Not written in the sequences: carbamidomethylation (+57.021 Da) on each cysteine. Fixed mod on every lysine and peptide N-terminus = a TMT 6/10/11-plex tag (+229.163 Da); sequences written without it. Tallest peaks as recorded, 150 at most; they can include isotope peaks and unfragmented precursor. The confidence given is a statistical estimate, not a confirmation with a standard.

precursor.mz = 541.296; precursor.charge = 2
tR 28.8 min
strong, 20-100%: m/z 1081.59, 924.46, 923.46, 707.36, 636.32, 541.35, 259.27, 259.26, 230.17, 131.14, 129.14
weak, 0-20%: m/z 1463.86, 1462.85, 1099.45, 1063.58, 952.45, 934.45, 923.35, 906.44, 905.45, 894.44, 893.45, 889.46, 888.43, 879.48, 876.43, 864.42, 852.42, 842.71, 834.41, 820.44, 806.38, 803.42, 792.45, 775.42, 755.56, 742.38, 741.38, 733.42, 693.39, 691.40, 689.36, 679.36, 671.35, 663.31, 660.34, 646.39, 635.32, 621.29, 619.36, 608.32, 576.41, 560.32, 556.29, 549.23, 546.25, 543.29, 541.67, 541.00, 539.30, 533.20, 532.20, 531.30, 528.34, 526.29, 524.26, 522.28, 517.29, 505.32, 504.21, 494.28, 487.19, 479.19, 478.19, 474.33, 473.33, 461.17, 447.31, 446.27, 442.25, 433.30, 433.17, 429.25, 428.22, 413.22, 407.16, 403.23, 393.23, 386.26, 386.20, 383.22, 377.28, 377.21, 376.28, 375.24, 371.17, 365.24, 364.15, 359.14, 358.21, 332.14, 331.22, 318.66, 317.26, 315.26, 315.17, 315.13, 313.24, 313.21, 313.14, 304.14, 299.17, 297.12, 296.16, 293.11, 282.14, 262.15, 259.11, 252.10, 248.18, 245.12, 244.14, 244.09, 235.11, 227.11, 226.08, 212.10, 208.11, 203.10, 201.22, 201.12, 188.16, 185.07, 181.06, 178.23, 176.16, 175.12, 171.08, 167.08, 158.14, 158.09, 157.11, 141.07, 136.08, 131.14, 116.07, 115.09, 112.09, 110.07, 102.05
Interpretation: YENALSR, high
Mods: only the fixed ones | Monoisotopic mass: 1080.5767 Da | Matched intensity: 50% | Bond coverage: 6 of 6 | Protein: Putative endonuclease MutS2 (mutSB, P94545) | Taxon: Bacillus subtilis | Precursor neutral mass: 1080.577 Da
Peaks accounted for: parent 1081.59, tag reporter 131.14, tag reporter 129.14, b4 707.36, b3 636.32, whole tag 230.17, y1 175.12, a4 679.36, b5 820.44, b2 522.28, y5 560.32, y6 689.36, Y immonium 136.08, y1-NH3 158.09, y2-NH3 245.12, b1 393.23, a5 792.45, y2 262.15, a1 365.24, a2 494.28, y4 446.27, a3 608.32, y5-NH3 543.29, tag reporter 131.14, int. ENA 315.13, R-NH3 immonium 112.09, int. ENA-H2O 297.12, y6-H2O 671.35, y3 375.24, y3-NH3 358.21, int. NAL 299.17, y4-NH3 429.25, E immonium 102.05, b6-H2O 889.46, y2-H2O 244.14, b5-NH3 803.42, y1-H2O 157.11, int. ENAL 428.22, int. NALS 386.20

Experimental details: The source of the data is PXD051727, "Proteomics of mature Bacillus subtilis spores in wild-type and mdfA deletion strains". Species sampled: Bacillus subtilis PY79. Sample details: strain: PY79; material: mature spores; extract: high pH reversed-phase peptide fraction; fraction: 2. The peptides result from digestion with trypsin. The measurements were made on Orbitrap Fusion.